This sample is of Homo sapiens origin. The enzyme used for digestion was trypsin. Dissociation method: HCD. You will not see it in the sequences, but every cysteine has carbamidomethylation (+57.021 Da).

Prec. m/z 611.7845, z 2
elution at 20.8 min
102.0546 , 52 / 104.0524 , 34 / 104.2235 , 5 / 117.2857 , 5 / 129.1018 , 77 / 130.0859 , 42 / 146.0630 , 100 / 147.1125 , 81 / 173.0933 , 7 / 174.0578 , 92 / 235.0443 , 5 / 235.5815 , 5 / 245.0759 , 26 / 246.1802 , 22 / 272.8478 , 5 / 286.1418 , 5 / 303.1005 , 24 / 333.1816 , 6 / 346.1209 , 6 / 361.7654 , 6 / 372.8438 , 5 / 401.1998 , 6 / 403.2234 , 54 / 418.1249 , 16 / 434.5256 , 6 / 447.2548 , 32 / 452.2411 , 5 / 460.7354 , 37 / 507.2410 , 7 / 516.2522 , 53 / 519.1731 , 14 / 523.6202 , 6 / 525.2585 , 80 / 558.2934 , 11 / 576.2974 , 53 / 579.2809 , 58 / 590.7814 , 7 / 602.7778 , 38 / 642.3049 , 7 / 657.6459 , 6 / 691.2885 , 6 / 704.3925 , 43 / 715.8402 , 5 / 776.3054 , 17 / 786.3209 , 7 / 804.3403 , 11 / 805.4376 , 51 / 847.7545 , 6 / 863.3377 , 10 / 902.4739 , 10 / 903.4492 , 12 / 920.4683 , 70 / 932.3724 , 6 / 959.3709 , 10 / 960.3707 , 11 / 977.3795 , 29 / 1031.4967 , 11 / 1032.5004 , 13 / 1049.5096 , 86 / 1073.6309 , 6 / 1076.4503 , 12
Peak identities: y1 +K 147.11, y2 +V 246.18, y4 +SN 447.25, y5 +E 576.30, y6 +K 704.39, y7 +T 805.44, y7(2+) 403.22, y8 +D 920.47, y8(2+) 460.74, y9 +E 1049.51, y9(2+) 525.26, b1 +[Acetyl]-M 174.06, b2 +E 303.10, b3 +D 418.12, b4 +T 519.17, b6 +KE 776.31, b7 +S 863.34, b8 +N 977.38, b9 +V 1076.45, y1-H2O 129.10, y1-NH3 130.09, y5-H2O 558.29, y8-NH3 903.45, y9-H2O 1031.50, y9-H2O(2+) 516.25, b8-H2O 959.37, a1 146.06, precursor-H2O(2+) 602.78, internal-ED 245.08, internal-EDT 346.12, imm. E 102.05, imm. M 104.05, b8-H2O 13C 960.37, y9-H2O 13C 1032.50
Ranking:
1. [Acetyl]-MEDTKESNVK (99%)
Molecular formula: C49H83N13O21S | Calculated mass: 1221.5547 Da | Share of listed intensity explained: 86% | Cleavages seen: 9 of 9 | Protein match: Ectonucleoside triphosphate diphosphohydrolase 1 (ENTPD1, P49961) | Protein positions: 1-10